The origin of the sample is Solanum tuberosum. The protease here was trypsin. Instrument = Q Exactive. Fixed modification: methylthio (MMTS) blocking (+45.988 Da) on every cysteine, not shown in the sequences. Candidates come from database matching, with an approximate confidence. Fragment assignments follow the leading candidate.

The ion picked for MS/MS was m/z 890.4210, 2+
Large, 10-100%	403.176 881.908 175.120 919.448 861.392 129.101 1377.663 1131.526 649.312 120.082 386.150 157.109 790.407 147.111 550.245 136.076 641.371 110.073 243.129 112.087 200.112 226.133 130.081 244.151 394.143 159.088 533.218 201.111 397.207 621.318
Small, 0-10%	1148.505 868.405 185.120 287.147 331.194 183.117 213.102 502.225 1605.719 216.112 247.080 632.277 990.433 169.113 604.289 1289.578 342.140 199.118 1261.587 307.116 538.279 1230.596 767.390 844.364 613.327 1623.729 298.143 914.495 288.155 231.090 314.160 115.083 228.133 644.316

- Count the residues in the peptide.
  15 residues.

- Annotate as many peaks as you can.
  175.12 → y1 +R
790.41 → y7
919.45 → y8 +E
1131.53 → y10 +PD
1230.60 → y11 +V
1377.66 → y12 +F
1623.73 → y14 +MD
403.18 → b3 +RMD
550.25 → b4 +F
649.31 → b5 +V
861.39 → b7 +PD
990.43 → b8 +E
1148.51 → b10 +SA
1261.59 → b11 +I
1605.72 → b14 +NTE
157.11 → y1-H2O
502.23 → y4-NH3
386.15 → b3-NH3
533.22 → b4-NH3
844.36 → b7-NH3
621.32 → a5
881.91 → parent-NH3^2
228.13 → IN internal
394.14 → MDF internal
112.09 → imm R-NH3
120.08 → imm F

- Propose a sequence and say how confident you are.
  RMDFVPDESAINTER [0.99]

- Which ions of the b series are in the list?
  b3, b4, b5, b7, b8, b10, b11 and b14.

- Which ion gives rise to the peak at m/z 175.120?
  Peak m/z 175.120 -> y1: the last residue (R), charge 1+.

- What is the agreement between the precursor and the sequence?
  Using the theoretical m/z of 890.4202, one obtains an error of +1.0 ppm.

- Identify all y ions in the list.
  y1, y7, y8, y10, y11, y12 and y14.